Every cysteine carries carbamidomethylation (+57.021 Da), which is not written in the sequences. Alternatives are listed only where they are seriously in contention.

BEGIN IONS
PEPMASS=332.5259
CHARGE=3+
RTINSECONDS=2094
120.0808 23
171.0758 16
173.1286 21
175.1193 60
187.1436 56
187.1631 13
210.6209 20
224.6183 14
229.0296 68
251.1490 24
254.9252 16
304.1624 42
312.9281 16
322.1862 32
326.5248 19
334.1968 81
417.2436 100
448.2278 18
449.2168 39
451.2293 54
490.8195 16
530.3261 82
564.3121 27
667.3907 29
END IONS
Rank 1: QSIHILER
Confidence: 99%
Alternative assignments: none
Modified residues: none
Calculated mass: 994.5560 Da
Bond coverage: 5 of 7
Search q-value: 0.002
Source protein: Oxysterol-binding protein-related protein 6 (OSBPL6, Q9BZF3)
Residues: 34-41
Taxon: Homo sapiens
Residues the ladder does not order: Q1-I3
Labelled peaks:
* 175.1193 = y1
* 224.6183 = b4-H2O++
* 251.1490 = int. IH
* 304.1624 = y2
* 326.5248 = precursor-H2O+++
* 334.1968 = y5++
* 417.2436 = y3
* 448.2278 = b4-H2O
* 449.2168 = b4-NH3
* 530.3261 = y4
* 667.3907 = y5

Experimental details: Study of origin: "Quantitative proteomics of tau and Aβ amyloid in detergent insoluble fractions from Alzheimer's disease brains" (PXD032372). Sample organism: Homo sapiens. Recorded for this sample: material: frontal cortex; clinical group: Alzheimer's disease. Enzyme used for proteolysis: trypsin. The instrument in this experiment was Orbitrap Eclipse; ions were fragmented by HCD.